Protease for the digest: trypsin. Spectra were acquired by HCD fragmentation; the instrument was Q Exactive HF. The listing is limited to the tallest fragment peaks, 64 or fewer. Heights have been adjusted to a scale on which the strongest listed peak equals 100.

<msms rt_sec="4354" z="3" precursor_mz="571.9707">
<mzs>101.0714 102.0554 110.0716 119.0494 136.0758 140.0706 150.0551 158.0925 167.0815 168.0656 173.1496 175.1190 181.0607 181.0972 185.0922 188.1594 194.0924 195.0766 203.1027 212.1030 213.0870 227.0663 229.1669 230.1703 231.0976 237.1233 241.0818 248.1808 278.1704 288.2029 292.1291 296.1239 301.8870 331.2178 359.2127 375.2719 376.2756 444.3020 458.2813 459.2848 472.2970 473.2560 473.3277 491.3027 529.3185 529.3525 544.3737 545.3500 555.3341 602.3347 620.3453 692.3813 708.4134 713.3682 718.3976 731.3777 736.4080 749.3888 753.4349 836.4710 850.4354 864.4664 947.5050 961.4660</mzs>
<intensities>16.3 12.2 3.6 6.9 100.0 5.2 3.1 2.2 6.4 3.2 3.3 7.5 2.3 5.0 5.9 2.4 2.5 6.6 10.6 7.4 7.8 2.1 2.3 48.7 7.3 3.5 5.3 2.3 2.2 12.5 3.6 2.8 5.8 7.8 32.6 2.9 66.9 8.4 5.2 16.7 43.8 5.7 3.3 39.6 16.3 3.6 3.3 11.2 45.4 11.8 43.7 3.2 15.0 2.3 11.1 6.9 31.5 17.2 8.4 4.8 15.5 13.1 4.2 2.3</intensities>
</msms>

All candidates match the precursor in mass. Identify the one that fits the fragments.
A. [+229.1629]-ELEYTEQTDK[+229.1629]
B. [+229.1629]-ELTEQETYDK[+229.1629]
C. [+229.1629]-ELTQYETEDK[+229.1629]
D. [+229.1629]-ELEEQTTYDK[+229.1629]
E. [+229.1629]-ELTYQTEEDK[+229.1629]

The peptide is [+229.1629]-ELTYQTEEDK[+229.1629] (E). b and y ions matched to peaks: 4 for A, 4 for B, 7 for C, 4 for D and 9 for E.

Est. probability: 99%
Ions assigned: imm Q = 101.07; imm E = 102.06; imm Y = 136.08; TE-28 internal = 203.10; TE-18 internal = 213.09; intact tag = 230.17; TE internal = 231.10; YQ internal = 292.13; a1 = 331.22; b1 = 359.21; y1 = 376.28; a2 = 444.30; b2 = 472.30; y2 = 491.30; a3 = 545.35; b3-18 = 555.33; y3-18 = 602.33; y3 = 620.35; a4 = 708.41; b4-18 = 718.40; y4-18 = 731.38; b4 = 736.41; y4 = 749.39; a5 = 836.47; y5 = 850.44; b5 = 864.47; b6-18 = 947.51; y6-17 = 961.47